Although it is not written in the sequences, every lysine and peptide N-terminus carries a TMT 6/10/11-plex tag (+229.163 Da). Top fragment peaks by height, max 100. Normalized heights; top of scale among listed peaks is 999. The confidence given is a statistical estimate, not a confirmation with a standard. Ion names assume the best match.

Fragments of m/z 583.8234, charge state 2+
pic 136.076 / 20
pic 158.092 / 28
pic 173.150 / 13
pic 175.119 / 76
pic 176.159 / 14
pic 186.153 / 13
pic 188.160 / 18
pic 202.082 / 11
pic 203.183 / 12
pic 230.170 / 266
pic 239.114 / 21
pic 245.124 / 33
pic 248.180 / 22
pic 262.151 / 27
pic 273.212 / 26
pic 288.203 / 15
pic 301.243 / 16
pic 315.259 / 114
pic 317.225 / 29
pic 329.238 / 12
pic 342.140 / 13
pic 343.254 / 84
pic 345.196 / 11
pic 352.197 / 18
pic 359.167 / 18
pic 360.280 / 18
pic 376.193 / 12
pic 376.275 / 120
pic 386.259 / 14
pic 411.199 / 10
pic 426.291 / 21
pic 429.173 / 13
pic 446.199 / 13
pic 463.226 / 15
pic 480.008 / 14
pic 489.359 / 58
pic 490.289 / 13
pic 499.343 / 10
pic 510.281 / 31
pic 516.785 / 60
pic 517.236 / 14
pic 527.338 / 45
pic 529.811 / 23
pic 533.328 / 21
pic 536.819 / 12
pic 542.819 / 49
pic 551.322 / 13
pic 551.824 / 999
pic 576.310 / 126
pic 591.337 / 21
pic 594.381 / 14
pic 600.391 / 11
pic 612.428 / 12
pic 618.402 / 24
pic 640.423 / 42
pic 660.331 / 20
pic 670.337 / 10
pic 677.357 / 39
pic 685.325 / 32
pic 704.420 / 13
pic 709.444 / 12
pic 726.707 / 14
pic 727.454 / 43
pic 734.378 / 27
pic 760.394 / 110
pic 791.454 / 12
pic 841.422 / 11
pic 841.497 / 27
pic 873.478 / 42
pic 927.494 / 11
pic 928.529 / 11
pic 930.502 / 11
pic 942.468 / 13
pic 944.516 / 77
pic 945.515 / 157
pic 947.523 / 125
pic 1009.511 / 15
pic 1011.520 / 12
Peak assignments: 551.824 is precursor-CH4SO²⁺, 230.170 is whole tag, 576.310 is y5, 315.259 is a1, 760.394 is y7-CH4SO, 343.254 is b1, 175.119 is y1, 527.338 is b3-CH4SO, 727.454 is b5-CH4SO, 640.423 is b4-CH4SO, 677.357 is y6, 245.124 is y2-NH3, 158.092 is y1-NH3, 841.497 is b6-CH4SO, 262.151 is y2, 426.291 is b2-CH4SO, 591.337 is b3, 660.331 is y6-NH3, 359.167 is y3-NH3, 463.226 is y4, 446.199 is y4-NH3, 490.289 is b2, 704.420 is b4, 376.193 is y3, 791.454 is b5, 928.529 is b7-CH4SO
Match: LM[+15.9949]TLSNSR (99%)
PTMs: oxidation on M2 | Elemental formula: C45[13C]4H88N13[15N]O16S | Intensity explained: 62% | Precursor neutral mass: 1165.632 Da

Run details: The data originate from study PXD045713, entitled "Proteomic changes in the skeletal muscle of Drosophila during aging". The origin of the sample is Drosophila melanogaster. Experimental condition: run type: fraction series; strain: w1118; material: thorax (skeletal muscle), male; mixed conditions: age 1 week and 8 weeks; fraction: 10. The protease used was trypsin. The instrument was Orbitrap Fusion, and the fragmentation method was HCD.